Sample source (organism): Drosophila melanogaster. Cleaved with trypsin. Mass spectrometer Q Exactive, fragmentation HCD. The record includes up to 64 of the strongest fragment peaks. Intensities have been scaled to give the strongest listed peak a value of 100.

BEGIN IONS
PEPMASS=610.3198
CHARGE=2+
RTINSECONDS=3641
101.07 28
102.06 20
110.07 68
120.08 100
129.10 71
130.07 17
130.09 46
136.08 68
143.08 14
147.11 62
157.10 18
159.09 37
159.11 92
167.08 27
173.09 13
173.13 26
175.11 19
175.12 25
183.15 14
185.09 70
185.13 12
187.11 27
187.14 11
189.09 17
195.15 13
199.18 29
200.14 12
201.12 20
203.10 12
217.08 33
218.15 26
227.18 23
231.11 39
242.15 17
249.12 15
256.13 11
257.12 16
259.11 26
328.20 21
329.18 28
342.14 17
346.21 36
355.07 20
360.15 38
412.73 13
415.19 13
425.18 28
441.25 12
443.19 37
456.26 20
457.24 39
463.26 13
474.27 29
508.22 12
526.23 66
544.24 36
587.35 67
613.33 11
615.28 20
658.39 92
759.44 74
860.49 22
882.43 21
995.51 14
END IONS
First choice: [Gln->pyro-Glu]-QFTTTALQQAK
Confidence in the match: 99%
Other contenders: -
Molecular formula: C54H86N14O18 | Monoisotopic mass: 1218.6245 Da | Error: +0.5 ppm | Bonds covered: 9 of 10 | Taxon: Drosophila melanogaster | Neutral mass: 1218.625 Da | Order not fixed by the main ion series: Q1-F2
Labelled peaks:
101.07: immonium Q
120.08: immonium F
129.10: y1-H2O
130.09: y1-NH3
147.11: y1
173.09: int. TA
175.11: int. TT-CO
185.09: int. TT-H2O
185.13: int. AL
200.14: y2-H2O
201.12: y2-NH3
203.10: int. TT
218.15: y2
231.11: a2
242.15: int. LQ
249.12: int. FT
257.12: int. QQ
259.11: b2
328.20: y3-H2O
329.18: y3-NH3
342.14: b3-H2O
346.21: y3
360.15: b3
441.25: int. ALQQ
443.19: b4-H2O
456.26: y4-H2O
457.24: y4-NH3
474.27: y4
544.24: b5-H2O
587.35: y5
615.28: b6-H2O
658.39: y6
759.44: y7
860.49: y8